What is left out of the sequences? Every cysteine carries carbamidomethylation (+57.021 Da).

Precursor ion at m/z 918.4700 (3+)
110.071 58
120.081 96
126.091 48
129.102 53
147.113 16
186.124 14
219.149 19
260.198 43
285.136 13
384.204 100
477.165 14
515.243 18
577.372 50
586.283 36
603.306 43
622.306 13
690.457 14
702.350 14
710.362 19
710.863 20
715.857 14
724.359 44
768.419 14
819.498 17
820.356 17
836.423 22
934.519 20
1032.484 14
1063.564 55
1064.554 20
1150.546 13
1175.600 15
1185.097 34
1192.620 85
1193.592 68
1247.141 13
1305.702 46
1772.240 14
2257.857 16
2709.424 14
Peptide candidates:
* VFHMLDKDK[Carbamyl]SGFIEEDELGFILK (0.50)
* VFHMLDK[Carbamyl]DKSGFIEEDELGFILK (0.25)
* [Carbamyl]-VFHMLDKDKSGFIEEDELGFILK (0.20)
From protein: Parvalbumin alpha (PVALB, P20472)
Residues: 47-69
Species: Homo sapiens
Precursor neutral mass: 2752.388 Da
Peak identities (best match):
110.071 58 immonium H
120.081 96 immonium F
126.091 48 unknown
129.102 53 y1-H2O
147.113 16 y1
186.124 14 unknown
219.149 19 a2
260.198 43 y2
285.136 13 internal FH
384.204 100 b3
477.165 14 unknown
515.243 18 b4
577.372 50 y5
586.283 36 unknown
603.306 43 unknown
622.306 13 unknown
690.457 14 y6
702.350 14 unknown
710.362 19 unknown
710.863 20 unknown
715.857 14 b12-H2O++
724.359 44 unknown
768.419 14 unknown
819.498 17 y7
820.356 17 unknown
836.423 22 y21+++
934.519 20 y8
1032.484 14 b17++
1063.564 55 y9
1064.554 20 unknown
1150.546 13 unknown
1175.600 15 y10-NH3
1185.097 34 unknown
1192.620 85 y10
1193.592 68 unknown
1247.141 13 unknown
1305.702 46 y11
1772.240 14 unknown
2257.857 16 unknown
2709.424 14 unknown

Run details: Origin (species): Homo sapiens. Cleavage enzyme: trypsin. Method used for fragmentation: HCD.